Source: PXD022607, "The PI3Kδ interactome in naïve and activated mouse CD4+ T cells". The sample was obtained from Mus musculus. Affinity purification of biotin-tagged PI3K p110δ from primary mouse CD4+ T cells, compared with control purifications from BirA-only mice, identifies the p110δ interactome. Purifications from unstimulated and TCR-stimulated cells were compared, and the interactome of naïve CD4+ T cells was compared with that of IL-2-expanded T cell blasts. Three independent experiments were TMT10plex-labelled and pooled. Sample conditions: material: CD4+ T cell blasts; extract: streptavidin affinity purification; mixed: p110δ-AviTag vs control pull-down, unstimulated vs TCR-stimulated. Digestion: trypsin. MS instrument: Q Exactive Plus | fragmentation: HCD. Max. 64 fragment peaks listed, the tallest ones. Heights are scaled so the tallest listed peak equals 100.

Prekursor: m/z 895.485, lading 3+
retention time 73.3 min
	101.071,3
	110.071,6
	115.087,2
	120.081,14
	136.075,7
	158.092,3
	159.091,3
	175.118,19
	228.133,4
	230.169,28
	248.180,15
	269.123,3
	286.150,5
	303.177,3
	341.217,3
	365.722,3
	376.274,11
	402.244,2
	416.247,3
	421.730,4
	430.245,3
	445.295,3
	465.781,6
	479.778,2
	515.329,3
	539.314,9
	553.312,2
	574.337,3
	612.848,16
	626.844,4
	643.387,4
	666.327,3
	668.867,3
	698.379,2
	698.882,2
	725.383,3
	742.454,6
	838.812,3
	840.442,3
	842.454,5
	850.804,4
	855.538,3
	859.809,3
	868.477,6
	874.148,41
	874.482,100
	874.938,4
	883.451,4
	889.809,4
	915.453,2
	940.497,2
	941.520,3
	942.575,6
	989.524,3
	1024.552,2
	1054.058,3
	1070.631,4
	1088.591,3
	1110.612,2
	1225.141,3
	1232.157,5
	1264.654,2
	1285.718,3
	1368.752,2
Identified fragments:
175.118 → y1 +R
303.177 → y2 +Q
402.244 → y3 +V
515.329 → y4 +L
643.387 → y5 +Q
742.454 → y6 +V
855.538 → y7 +I
942.575 → y8 +S
1070.631 → y9 +Q
1285.718 → y11 +NT
445.295 → b2 +(tmt)-KS
574.337 → b3 +E
365.722 → b4++ +R
430.245 → b5++ +E
479.778 → b6++ +V
553.312 → b7++ +F
626.844 → b8++ +F
915.453 → b13++
158.092 → y1-NH3
286.150 → y2-NH3
1368.752 → y12-CH4SO
842.454 → b5-NH3
421.730 → b5-NH3++
941.520 → b6-NH3
1088.591 → b7-NH3
874.148 → precursor-CH4SO+++
889.809 → precursor-NH3+++
341.217 → IVQ internal
101.071 → imm(Q)
120.081 → imm(F)
230.169 → whole tag
874.482 → precursor-CH4SO+++ isotope
Match: (tmt)-KSEREVFFM(ox)NTQSIVQLVQR 99%
Formula: C115[13C]4H195N32[15N]O35S | Monoisotopic mass: 2683.4319 Da | Explained intensity: 67% | Protein match: Acetyl-CoA carboxylase 1 (Acaca, Q5SWU9) | Protein positions: 954-973 | Precursor neutral mass: 2683.433 Da | Residues whose order the peaks leave open: K1-S2, N10-T11